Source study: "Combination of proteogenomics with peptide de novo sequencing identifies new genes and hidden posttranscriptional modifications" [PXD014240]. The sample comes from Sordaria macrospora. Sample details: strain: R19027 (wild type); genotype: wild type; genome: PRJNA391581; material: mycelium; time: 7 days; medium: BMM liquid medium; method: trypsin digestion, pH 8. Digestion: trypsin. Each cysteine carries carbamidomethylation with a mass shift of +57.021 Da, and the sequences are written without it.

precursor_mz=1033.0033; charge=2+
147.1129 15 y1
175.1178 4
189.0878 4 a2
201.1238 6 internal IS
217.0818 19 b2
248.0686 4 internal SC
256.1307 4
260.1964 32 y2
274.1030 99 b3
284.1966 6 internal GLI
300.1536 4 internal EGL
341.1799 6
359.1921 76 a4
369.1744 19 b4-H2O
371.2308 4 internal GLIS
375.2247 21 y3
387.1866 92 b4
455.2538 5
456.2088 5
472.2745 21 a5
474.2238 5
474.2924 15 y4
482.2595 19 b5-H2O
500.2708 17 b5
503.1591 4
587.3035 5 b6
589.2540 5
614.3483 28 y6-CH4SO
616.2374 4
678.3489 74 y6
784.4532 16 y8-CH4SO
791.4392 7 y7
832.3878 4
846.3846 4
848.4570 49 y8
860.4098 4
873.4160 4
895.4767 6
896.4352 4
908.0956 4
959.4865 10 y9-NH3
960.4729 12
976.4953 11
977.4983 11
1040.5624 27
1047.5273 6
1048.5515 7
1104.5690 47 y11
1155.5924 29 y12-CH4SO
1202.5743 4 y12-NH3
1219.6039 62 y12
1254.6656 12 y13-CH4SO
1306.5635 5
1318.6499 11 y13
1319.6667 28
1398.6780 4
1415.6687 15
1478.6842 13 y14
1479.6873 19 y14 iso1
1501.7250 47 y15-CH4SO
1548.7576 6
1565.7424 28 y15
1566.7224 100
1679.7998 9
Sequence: SEGLISCVDGAQGIGM(ox)VDLK (confidence 0.99)
Modified residues: oxidation on M16
Molecular formula: C85H145N23O32S2
Error: +2.6 ppm
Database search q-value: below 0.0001
Protein: Aminotransferase class V domain-containing protein (SMACR_07302, A0A8S8ZNT8)
Observed mass: 2063.992 Da
Order taken from the database: S1-E2, G10-Q12, G15-M16